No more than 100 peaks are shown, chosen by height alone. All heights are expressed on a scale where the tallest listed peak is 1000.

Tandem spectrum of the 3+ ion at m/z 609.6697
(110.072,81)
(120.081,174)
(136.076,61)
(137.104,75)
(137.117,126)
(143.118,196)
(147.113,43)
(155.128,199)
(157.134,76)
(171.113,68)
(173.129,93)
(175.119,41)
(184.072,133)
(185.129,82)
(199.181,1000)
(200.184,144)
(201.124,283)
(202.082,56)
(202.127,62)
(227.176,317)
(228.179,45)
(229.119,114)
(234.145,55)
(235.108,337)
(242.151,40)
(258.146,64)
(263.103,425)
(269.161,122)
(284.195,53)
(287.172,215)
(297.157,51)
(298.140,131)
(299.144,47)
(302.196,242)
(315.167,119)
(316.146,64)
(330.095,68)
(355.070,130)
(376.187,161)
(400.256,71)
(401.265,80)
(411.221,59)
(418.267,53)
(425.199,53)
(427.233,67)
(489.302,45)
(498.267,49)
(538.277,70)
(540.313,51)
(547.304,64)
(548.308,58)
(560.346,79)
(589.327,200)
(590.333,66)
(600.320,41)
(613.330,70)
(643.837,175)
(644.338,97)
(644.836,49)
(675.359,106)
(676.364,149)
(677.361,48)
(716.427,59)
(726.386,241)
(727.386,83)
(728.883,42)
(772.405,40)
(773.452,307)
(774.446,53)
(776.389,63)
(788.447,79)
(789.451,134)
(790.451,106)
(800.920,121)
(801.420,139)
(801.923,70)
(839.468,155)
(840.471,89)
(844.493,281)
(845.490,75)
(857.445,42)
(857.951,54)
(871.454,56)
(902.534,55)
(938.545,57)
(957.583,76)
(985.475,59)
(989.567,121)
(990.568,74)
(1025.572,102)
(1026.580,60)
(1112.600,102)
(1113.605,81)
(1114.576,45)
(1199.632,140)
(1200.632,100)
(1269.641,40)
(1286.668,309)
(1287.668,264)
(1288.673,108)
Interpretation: ILGSGISSSSVLHGMVFK[+8.0142]
How sure: confident
Chemical formula: C75[13C]6H135N19[15N]2O24S
Theoretical neutral mass: 1825.9852 Da
Mass error: +1.2 ppm
Matched intensity: 51%
Backbone bonds with an ion: 14 of 17
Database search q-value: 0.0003
Organism: Homo sapiens
Peak labels: [(199.181, "a2"), (227.176, "b2"), (1286.668, "y12"), (1287.668, "y12 iso1"), (302.196, "y2"), (726.386, "y6"), (589.327, "y5"), (155.128, "y1"), (643.837, "y12²⁺"), (120.081, "Imm-F"), (839.468, "y7"), (200.184, "a2 iso1"), (1199.632, "y11"), (801.420, "y16²⁺ iso1"), (184.072, "internal GSG-H2O"), (137.117, "y1-H2O"), (800.920, "y16²⁺"), (315.167, "internal LGSG"), (1288.673, "y12 iso2"), (1112.600, "y10"), (1025.572, "y9"), (1200.632, "y11 iso1"), (644.338, "y12²⁺ iso1"), (840.471, "y7 iso1"), (727.386, "y6 iso1"), (110.072, "Imm-H"), (1113.605, "y10 iso1"), (401.265, "y3"), (801.923, "y16²⁺ iso2"), (590.333, "y5 iso1"), (258.146, "y4-NH3²⁺"), (1026.580, "y9 iso1"), (938.545, "y8"), (871.454, "b10-H2O"), (202.082, "internal GSG"), (425.199, "internal HGMV"), (284.195, "b3"), (644.836, "y12²⁺ iso2"), (228.179, "b2 iso1"), (728.883, "y14²⁺"), (600.320, "y11²⁺"), (772.405, "y15²⁺"), (1269.641, "y12-NH3")]

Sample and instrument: The sample is from Homo sapiens. The sample: strain: SNU-1; material: cells; health: stomach cancer; fraction: fraction 7. Digestion was done with trypsin. Run on Q Exactive, fragmented with HCD.